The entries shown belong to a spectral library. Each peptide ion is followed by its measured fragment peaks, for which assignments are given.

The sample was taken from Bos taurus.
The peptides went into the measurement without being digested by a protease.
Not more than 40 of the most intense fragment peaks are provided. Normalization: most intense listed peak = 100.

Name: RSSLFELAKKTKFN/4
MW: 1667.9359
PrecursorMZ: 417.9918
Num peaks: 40
102.055 7 Imm-E
104.070 27
120.080 100 Imm-F
129.102 61
133.060 6 y(1)+
134.081 7
136.075 11
178.153 6
200.139 7 int(AK)
215.138 10
219.134 6
230.149 6 int(KT)
243.154 30
244.140 5 b(2)+
249.123 11 int(FE-CO)
253.030 6
277.117 14 int(FE)
279.158 7
280.128 6 y(2)+
303.177 20 a(3)+
313.160 8 b(3)-H2O+
331.171 67 b(3)+
400.194 6
400.233 14
416.260 49 a(4)+
444.255 71 b(4)+
465.285 6
475.294 11 y(8)++
531.807 6
591.324 12 b(5)+
601.541 5
614.352 6
637.364 12 y(5)+
685.692 6
730.305 7
766.465 8
836.490 8 y(7)+
1060.613 19 y(9)-H2O+
1078.623 24 y(9)+
1225.688 22 y(10)+
Assignment confidence: high, 99%

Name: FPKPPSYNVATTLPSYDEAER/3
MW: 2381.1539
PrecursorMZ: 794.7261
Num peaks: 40
120.080 2 Imm-F
129.102 2
136.075 2 Imm-Y
185.091 2 int(PS)
226.154 5 int(PK)
373.222 2 b(3)+
504.240 2 y(4)+
619.266 1 y(5)+
782.328 2 y(6)+
817.424 1 b(7)+
869.360 6 y(7)+
895.425 1
913.439 1
914.438 3 b(8)-NH3+
931.464 11 b(8)+
948.400 2 y(8)-H2O+
966.412 100 y(8)+
1002.533 2 a(9)+
1013.502 1 b(9)-NH3+
1030.532 9 b(9)+
1079.497 9 y(9)+
1084.547 2 b(10)-NH3+
1101.568 9 b(10)+
1120.571 1
1138.570 2
1180.543 7 y(10)+
1184.601 4 b(11)-H2O+
1202.618 3 b(11)+
1241.627 1
1267.642 9
1281.591 9 y(11)+
1285.652 11 b(12)-H2O+
1303.663 4 b(12)+
1352.626 5 y(12)+
1380.726 2
1388.750 2 a(13)+
1398.730 3 b(13)-H2O+
1416.746 6 b(13)+
1991.920 2 y(18)-H2O+
2009.939 2 y(18)+
Assignment confidence: high, 99%

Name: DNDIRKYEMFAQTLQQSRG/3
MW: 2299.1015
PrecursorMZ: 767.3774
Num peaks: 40
120.080 2 Imm-F
129.102 2
187.143 1
201.122 1
345.102 1 b(3)+
447.229 2 y(4)+
575.287 6 y(5)+
584.263 1
656.804 1 b(10)++
688.371 7 y(6)+
692.823 1
729.364 2
747.842 1 b(12)-NH3++
756.028 1
761.372 4 prec-H2O+++
762.107 1
789.420 9 y(7)+
798.365 1 b(13)-NH3++
814.328 1
888.227 1
894.131 1
900.453 1 y(8)-NH3+
905.173 1
917.477 10 y(8)+
968.098 1
988.516 7 y(9)+
1034.484 2 b(8)+
1081.012 1
1135.582 3 y(10)+
1165.520 1 b(9)+
1284.603 3
1313.590 1
1383.626 2 b(11)+
1511.695 4 b(12)+
1612.738 4 b(13)+
2224.077 3
2283.083 27
2300.100 100 prec+
2302.100 7
2766.658 3
Assignment confidence: high, 99%